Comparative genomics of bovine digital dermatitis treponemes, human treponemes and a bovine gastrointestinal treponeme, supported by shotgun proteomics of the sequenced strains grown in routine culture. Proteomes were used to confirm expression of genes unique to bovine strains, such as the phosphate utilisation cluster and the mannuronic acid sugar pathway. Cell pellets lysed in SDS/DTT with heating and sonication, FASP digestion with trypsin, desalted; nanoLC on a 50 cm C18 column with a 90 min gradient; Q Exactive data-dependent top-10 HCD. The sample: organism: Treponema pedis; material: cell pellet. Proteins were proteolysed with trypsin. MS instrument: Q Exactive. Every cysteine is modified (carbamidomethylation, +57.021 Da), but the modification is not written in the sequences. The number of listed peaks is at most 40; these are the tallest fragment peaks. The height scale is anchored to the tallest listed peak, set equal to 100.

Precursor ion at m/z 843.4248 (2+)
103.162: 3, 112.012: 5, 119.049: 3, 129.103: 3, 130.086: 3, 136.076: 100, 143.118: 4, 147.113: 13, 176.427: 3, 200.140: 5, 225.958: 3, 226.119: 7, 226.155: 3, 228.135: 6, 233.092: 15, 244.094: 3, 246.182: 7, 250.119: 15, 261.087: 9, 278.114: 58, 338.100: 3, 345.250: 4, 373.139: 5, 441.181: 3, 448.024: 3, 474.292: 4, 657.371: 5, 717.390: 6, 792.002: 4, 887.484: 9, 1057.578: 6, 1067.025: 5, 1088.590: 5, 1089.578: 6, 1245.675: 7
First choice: YNYSTGLGLNEEVVK 99%
PTMs: none
Calculated monoisotopic mass: 1684.8308 Da
Precursor error: +2.5 ppm
Cleavages seen: 8 of 14
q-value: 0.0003
Source protein: FeS assembly protein SufB (sufB, S6A8L7)
Position in protein: 49-63
Neutral mass: 1684.835 Da
Marked peaks: y1 (147.113), y2 (246.182), y3 (345.250), y4 (474.292), y8 (887.484), y10 (1057.578), y12 (1245.675), b2 (278.114), b3 (441.181), y1-H2O (129.103), y1-NH3 (130.086), b2-NH3 (261.087), a2 (250.119), int LN-CO (200.140), int LN (228.135), int NE (244.094), int NEE (373.139), Imm-Y (136.076)